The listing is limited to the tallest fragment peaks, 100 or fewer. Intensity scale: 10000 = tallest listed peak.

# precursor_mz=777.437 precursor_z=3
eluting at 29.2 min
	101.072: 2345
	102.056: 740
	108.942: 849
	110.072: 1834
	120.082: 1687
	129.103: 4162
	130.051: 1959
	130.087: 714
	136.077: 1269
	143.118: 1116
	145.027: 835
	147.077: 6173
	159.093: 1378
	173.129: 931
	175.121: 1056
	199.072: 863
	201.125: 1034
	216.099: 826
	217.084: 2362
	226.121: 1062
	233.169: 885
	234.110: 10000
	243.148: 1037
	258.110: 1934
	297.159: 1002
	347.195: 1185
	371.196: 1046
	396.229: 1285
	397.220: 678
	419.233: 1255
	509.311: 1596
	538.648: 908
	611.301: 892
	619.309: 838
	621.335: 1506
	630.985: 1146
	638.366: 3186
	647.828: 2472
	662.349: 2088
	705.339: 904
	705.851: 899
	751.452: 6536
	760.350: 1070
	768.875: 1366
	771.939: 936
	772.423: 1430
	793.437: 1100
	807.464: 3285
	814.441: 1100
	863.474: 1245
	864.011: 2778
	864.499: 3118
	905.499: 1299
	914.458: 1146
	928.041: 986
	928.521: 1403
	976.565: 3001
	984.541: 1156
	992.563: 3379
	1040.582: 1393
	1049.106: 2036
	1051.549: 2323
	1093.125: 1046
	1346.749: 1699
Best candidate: KNPQAVLPGNKPVAQAIQELSQ
Est. probability: 90%
Competing matches: n/a
Modified residues: none
Calculated mass: 2329.2754 Da
Explained intensity: 55%
Cleavages seen: 10 of 21
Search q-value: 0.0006
Protein match: Cytochrome C biosynthesis protein (C3Y92_19465, A0A4P6I5E7)
Residues: 185-206
Termini: one end was not made by the enzyme
Stretches of unproven order: K1-N2, P3-V6, P8-Q15
Labelled peaks: 147.077 (y1 +Q); 234.110 (y2 +S); 347.195 (y3 +L); 243.148 (b2 +KN); 638.366 (b6); 751.452 (b7 +L); 771.939 (b15++); 807.464 (b16++ +A); 864.011 (b17++ +I); 928.041 (b18++ +Q); 992.563 (b19++ +E); 1049.106 (b20++ +L); 130.051 (y1-NH3); 216.099 (y2-H2O); 217.084 (y2-NH3); 226.121 (b2-NH3); 621.335 (b6-NH3); 1040.582 (b20-NH3++); 173.129 (int(LS-CO)); 201.125 (int(LS)); 258.110 (int(QE)); 297.159 (int(PQA)); 371.196 (int(IQE)); 396.229 (int(PQAV)); 397.220 (int(PGNK)); 509.311 (int(PQAVL)); 101.072 (Imm-Q); 102.056 (Imm-E)

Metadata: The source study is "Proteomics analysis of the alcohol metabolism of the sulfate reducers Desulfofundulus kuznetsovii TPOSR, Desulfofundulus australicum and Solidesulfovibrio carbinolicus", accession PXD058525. Sample details: material: cells; genotype: wild type; treatment: electron donor: ethanol; dose: 20 mM; medium: sulfate basal medium with cobalt and vitamin B12; time: mid-exponential phase. The digesting enzyme was trypsin. Run on Orbitrap Exploris 480, fragmented with HCD.